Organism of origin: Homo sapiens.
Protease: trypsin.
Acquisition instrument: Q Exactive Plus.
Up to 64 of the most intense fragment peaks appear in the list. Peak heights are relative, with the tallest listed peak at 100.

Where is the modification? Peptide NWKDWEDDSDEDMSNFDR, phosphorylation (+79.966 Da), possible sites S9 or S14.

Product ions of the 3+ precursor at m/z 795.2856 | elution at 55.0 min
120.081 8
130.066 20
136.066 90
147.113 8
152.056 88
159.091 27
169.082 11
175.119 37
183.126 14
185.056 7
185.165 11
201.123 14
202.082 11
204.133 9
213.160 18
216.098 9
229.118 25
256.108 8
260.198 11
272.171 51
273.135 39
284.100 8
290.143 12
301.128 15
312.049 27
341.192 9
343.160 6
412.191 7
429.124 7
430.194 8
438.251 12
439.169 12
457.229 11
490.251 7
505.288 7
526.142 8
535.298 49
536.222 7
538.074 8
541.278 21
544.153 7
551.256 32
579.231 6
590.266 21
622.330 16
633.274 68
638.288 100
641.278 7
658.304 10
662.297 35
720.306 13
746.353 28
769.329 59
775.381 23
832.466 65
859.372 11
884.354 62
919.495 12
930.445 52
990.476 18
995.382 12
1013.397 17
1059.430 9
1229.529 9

Supporting ion data: y5 at 638.288, y6 at 769.329 and y7 at 884.354. Fit: S9, not S14. S9 carries the modification: NWKDWEDDS(+79.97)DEDMSNFDR.

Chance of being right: 99%
What each peak is:
  175.12 y1
  290.14 y2
  551.26 y4
  638.29 y5
  769.33 y6
  884.35 y7
  1013.40 y8
  301.13 b2
  859.37 b6
  430.19 b6^2
  995.38 y8-H2O
  284.10 b2-NH3
  273.14 a2
  120.08 imm F
  159.09 imm W